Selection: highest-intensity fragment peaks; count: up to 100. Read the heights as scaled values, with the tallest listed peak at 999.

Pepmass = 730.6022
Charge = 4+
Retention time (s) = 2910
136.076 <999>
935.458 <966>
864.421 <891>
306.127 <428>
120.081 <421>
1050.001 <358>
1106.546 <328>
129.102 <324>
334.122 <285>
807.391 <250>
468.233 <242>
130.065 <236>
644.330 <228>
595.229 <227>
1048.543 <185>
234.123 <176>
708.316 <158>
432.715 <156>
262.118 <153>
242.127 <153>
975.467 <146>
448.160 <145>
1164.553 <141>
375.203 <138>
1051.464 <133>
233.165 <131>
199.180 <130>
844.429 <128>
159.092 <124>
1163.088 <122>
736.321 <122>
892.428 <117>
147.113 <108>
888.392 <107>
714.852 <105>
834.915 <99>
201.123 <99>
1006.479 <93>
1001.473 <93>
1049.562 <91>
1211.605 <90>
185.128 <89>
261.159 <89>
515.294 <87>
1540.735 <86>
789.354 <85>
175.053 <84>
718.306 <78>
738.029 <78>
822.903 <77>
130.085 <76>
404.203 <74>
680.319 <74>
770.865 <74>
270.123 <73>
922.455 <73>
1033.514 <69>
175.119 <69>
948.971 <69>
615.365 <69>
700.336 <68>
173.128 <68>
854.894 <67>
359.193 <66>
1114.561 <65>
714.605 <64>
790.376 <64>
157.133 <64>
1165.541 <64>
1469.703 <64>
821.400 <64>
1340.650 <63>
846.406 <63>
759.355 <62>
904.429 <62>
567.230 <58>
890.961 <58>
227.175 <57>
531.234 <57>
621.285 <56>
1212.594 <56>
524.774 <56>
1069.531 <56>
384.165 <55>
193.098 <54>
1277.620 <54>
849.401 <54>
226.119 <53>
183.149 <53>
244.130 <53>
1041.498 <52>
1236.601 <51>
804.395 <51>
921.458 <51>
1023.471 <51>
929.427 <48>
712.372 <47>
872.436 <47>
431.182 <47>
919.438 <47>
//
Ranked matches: {"M[+15.9949]WNFIISDLDKAEEYLAGYERPDK": "secure"}
PTMs: oxidation on M1; Chemical formula: C132H195N31O42S; Calculated monoisotopic mass: 2918.3797 Da; Mass error: +0.0 ppm; Share of listed intensity explained: 77%; Bond coverage: 21 of 23; Order taken from the database: M1-W2, P22-D23
Peaks accounted for:
- 147.113: y1
- 359.193: y3
- 515.294: y4
- 644.330: y5
- 807.391: y6
- 404.203: y6^2
- 864.421: y7
- 432.715: y7^2
- 935.458: y8
- 468.233: y8^2
- 1048.543: y9
- 524.774: y9^2
- 1211.605: y10
- 1340.650: y11
- 1469.703: y12
- 1540.735: y13
- 770.865: y13^2
- 834.915: y14^2
- 892.428: y15^2
- 948.971: y16^2
- 1006.479: y17^2
- 1050.001: y18^2
- 700.336: y18^3
- 1106.546: y19^2
- 738.029: y19^3
- 1163.088: y20^2
- 334.122: b2
- 448.160: b3
- 595.229: b4
- 708.316: b5
- 821.400: b6
- 1023.471: b8
- 790.376: b13^2
- 854.894: b14^2
- 129.102: y1-H2O
- 130.085: y1-NH3
- 244.130: y2-H2O
- 846.406: y7-H2O
- 270.123: b2-CH4SO
- 384.165: b3-CH4SO
- 531.234: b4-CH4SO
- 844.429: b7-CH4SO
- 306.127: a2
- 680.319: a5
- 714.605: p-CH4SO^4
- 157.133: int(LA-CO)
- 173.128: int(IS-CO)
- 185.128: int(LA)
- 199.180: int(II-CO)
- 201.123: int(IS)
- 227.175: int(II)
- 233.165: int(FI-CO)
- 234.123: int(NF-CO)
- 261.159: int(FI)
- 262.118: int(NF)
- 375.203: int(NFI)
- 120.081: F immonium
- 136.076: Y immonium
- 159.092: W immonium
- 714.852: p-CH4SO^4 isotope

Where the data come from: Protein digestion was performed with trypsin. The spectra come from Q Exactive HF, and fragmentation was by HCD.